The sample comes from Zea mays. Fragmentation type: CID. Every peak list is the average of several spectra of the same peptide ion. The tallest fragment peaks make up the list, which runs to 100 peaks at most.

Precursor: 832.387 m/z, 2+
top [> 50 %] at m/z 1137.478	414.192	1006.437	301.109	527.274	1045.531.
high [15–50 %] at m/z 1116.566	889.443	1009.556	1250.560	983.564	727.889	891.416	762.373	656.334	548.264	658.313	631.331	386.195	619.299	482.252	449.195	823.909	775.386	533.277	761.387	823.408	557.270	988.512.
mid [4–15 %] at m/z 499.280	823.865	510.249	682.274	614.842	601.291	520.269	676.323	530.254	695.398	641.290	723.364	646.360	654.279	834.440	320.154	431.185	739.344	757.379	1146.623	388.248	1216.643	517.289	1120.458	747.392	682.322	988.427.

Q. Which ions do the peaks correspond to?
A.
ion	m/z
y3+ +QLK	388.248
y4+ +E	517.289
y5+ +N	631.331
y6+ +M	762.373
y7+ +E	891.416
y8+ +D	1006.437
y9+ +M	1137.478
y10+ +L	1250.560
y11++ +L	682.322
y12++ +N	739.344
b3+ +DAN	301.109
b4+ +L	414.192
b5+ +L	527.274
b6+ +M	658.313
y4-H2O+	499.280
y8-H2O+	988.427
y9-NH3+	1120.458
b5-NH3+	510.249
b6-NH3+	641.290
a4+	386.195
precursor-NH3++	823.865

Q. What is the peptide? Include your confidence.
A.
1) DANLLMDEMNEQLK, 0.99

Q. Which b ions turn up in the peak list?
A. b3, b4, b5 and b6.

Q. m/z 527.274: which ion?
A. The signal at m/z 527.274 corresponds to b5+, namely the first 5 residues (DANLL), charge 1+.

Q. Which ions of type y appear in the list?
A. y3, y4, y5, y6, y7, y8, y9, y10, y11 and y12.